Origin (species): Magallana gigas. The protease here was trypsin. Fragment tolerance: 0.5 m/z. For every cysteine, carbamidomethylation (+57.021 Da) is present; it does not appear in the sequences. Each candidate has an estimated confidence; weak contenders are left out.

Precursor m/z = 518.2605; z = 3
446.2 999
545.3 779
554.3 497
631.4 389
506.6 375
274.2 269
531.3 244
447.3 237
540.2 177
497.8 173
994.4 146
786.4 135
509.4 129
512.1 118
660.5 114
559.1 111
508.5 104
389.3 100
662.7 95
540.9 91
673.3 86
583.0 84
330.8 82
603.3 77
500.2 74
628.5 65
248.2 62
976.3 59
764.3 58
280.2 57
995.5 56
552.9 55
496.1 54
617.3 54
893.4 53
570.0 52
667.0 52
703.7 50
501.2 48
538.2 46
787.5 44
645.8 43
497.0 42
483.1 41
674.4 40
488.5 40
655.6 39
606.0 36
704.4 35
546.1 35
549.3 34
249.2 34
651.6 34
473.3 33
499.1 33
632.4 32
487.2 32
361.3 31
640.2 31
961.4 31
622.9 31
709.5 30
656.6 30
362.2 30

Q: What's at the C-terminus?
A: Arginine, i.e. R.

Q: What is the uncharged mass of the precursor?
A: 1551.760 Da, obtained as 3 × (m/z − 1.00728).

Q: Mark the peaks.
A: 274.2: y2, 389.3: y3, 446.2: y4, 559.1: y5, 660.5: y6, 330.8: y6 2+, 617.3: b5, 764.3: b6, 893.4: b7, 994.4: b8, 497.8: b8 2+, 554.3: b9 2+, 583.0: b10 2+, 545.3: b9-H2O 2+, 631.4: b11-H2O 2+, 995.5: b8 isotope

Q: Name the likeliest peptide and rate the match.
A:
  KLMDEFETIGDVR (confidence 99%)